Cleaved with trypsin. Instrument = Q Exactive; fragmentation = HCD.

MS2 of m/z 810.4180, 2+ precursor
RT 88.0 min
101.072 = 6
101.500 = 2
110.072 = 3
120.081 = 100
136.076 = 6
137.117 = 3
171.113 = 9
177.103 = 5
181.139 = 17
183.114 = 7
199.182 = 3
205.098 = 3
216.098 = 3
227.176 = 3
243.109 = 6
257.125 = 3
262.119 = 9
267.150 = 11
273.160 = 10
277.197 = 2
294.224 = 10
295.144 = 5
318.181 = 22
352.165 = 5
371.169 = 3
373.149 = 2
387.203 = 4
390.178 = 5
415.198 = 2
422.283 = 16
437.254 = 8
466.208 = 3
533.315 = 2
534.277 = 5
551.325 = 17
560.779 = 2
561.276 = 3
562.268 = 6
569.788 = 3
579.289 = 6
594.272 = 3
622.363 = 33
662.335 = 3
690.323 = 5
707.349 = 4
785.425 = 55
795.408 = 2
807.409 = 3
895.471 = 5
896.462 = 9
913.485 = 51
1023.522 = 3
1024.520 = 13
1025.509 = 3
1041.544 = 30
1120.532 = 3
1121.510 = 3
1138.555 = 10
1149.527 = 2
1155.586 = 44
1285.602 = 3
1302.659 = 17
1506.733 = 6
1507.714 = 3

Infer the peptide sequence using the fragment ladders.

For the precursor at m/z 810.4180 in charge state 2+, the neutral mass is 1618.821 Da.

y ladder from the C-terminus, baseline water + proton = 19.018:
y1 181.139: +162.121 = R(+6.02)
y2 294.224: +113.085 = L/I
y3 422.283: +128.059 = Q
y4 551.325: +129.042 = E
y5 622.363: +71.038 = A
y6 785.425: +163.062 = Y
y7 913.485: +128.060 = Q
y8 1041.544: +128.059 = Q
y9 1155.586: +114.042 = N
y10 1302.659: +147.073 = F
y12 1506.733: +204.074 = possibly C + T, or F + G, or G + M(+15.99) (order not shown)
What remains between the final y ion and the whole peptide (MH+)? 113.10 = L/I

In the b series, reading runs from the N-terminus and begins at a proton (1.007):
b2 171.113: +170.106 = possibly A + V, or G + L/I (order not shown)
b3 318.181: +147.068 = F
b5 579.289: +261.108 = possibly F + N (order not shown)
b6 707.349: +128.060 = Q

From b 171.113, y 1506.733 and the neutral mass: 57.01 = G

For the matched peptide, IGFFNQQYAEQLR(+6.02), the calculated mass is 1618.820 Da. Telling L from I takes more than these masses.

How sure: 0.99
Fragment matches:
ion	m/z
y1	181.139
y2	294.224
y3	422.283
y4	551.325
y5	622.363
y6	785.425
y7	913.485
y8	1041.544
y9	1155.586
y10	1302.659
y12	1506.733
b2	171.113
b3	318.181
b5	579.289
b6	707.349
y2-NH3	277.197
y4-H2O	533.315
y7-H2O	895.471
y7-NH3	896.462
y8-NH3	1024.520
y9-NH3	1138.555
y9-NH3(2+)	569.788
b5-NH3	562.268
b6-NH3	690.323
int GF-CO	177.103
int GF	205.098
int NQ	243.109
int QQ	257.125
int FN	262.119
int FF-CO	267.150
int FF	295.144
int GFF	352.165
int NQQ	371.169
int FNQ	390.178
int GFFN	466.208
immonium Q	101.072
immonium F	120.081
immonium Y	136.076